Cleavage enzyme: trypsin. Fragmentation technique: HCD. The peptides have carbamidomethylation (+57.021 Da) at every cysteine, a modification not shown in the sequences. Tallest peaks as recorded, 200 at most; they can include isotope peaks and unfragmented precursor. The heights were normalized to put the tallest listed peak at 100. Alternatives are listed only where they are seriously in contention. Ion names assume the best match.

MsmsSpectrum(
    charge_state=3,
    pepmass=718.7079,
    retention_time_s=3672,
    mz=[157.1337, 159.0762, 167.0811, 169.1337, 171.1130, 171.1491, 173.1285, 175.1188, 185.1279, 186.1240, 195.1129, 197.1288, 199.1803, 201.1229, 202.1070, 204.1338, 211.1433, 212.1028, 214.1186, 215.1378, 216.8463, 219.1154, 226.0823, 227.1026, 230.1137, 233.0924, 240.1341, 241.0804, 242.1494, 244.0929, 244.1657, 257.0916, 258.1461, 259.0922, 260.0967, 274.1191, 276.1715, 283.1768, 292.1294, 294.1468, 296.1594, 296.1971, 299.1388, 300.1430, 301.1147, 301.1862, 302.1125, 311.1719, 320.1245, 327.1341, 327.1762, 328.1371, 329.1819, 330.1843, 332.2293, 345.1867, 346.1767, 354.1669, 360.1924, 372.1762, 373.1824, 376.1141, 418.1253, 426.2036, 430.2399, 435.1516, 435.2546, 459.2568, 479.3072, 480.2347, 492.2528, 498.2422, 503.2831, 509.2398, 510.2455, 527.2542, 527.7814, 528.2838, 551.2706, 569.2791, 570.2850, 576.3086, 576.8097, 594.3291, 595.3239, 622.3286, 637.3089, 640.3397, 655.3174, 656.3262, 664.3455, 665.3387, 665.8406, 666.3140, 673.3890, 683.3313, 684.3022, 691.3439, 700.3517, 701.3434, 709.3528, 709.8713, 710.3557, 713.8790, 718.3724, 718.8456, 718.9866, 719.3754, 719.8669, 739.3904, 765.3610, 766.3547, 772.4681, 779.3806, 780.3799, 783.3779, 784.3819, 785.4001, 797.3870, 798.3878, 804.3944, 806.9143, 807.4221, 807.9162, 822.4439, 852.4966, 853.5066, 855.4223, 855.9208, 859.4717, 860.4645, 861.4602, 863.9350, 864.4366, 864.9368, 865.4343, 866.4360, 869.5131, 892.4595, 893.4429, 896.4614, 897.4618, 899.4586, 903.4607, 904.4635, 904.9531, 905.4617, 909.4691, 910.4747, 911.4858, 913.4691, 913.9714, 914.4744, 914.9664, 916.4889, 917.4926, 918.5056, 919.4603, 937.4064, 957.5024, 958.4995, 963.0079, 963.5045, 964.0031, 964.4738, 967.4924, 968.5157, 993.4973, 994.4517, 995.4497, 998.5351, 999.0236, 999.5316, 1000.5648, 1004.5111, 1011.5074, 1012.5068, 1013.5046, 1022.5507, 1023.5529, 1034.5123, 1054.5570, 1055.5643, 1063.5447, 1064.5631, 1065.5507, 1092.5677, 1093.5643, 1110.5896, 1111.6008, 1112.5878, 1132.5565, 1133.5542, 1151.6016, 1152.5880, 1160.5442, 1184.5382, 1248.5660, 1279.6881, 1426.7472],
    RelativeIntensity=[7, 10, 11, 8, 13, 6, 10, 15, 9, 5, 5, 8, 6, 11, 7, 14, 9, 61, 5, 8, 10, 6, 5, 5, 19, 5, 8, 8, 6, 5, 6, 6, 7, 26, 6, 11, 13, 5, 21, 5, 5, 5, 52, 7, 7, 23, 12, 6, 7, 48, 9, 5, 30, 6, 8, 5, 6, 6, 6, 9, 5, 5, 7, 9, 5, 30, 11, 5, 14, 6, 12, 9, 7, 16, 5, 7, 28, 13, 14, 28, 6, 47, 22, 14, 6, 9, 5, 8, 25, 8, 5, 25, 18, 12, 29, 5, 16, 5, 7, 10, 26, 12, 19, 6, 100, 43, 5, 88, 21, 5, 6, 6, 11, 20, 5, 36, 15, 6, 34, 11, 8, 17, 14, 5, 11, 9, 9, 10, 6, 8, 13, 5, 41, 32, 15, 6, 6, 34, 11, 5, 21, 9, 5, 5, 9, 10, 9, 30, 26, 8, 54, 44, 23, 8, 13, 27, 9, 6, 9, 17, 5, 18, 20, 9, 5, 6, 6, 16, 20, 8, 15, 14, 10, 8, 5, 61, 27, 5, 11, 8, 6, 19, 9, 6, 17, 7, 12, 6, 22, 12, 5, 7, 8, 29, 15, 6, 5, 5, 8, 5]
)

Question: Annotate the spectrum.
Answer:
m/z 204.1338: y2
m/z 332.2293: y3
m/z 594.3291: y5
m/z 709.3528: y6
m/z 822.4439: y7
m/z 909.4691: y8
m/z 1022.5507: y9
m/z 1151.6016: y10
m/z 1279.6881: y11
m/z 1426.7472: y12
m/z 713.8790: y12^2
m/z 806.9143: y14^2
m/z 863.9350: y15^2
m/z 913.4691: y16^2
m/z 963.0079: y17^2
m/z 159.0762: b2
m/z 230.1137: b3
m/z 329.1819: b4
m/z 1132.5565: b11
m/z 1004.5111: b19^2
m/z 186.1240: y2-H2O
m/z 691.3439: y6-H2O
m/z 346.1767: y6-H2O^2
m/z 855.4223: y15-NH3^2
m/z 904.4635: y16-H2O^2
m/z 904.9531: y16-NH3^2
m/z 212.1028: b3-H2O
m/z 311.1719: b4-H2O
m/z 301.1862: a4
m/z 301.1147: internal NGE
m/z 330.1843: b4 iso1
m/z 710.3557: y6 iso1
m/z 807.4221: y14^2 iso1
m/z 855.9208: y15-NH3^2 iso1
m/z 864.4366: y15^2 iso1
m/z 864.9368: y15^2 iso2
m/z 865.4343: y15^2 iso3
m/z 905.4617: y16-NH3^2 iso1
m/z 910.4747: y8 iso1
m/z 911.4858: y8 iso2
m/z 913.9714: y16^2 iso1
m/z 914.4744: y16^2 iso2
m/z 963.5045: y17^2 iso1
m/z 964.0031: y17^2 iso2
m/z 1023.5529: y9 iso1
m/z 1133.5542: b11 iso1

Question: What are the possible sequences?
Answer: {"GTAVVNGEFKELSLDDFKGK": "confident, 99%"}

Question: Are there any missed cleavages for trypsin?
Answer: No cut occurred after K10 and K18, so the count is 2.

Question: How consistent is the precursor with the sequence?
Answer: m/z calculated: 718.7074. Resulting error: +0.7 ppm.

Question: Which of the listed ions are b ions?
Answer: b2, b3, b4, b11 and b19.

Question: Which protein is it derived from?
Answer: Thioredoxin-dependent peroxide reductase, mitochondrial (Prdx3, P20108), residues 75 to 94 (not unique: other genes encoding it, 1).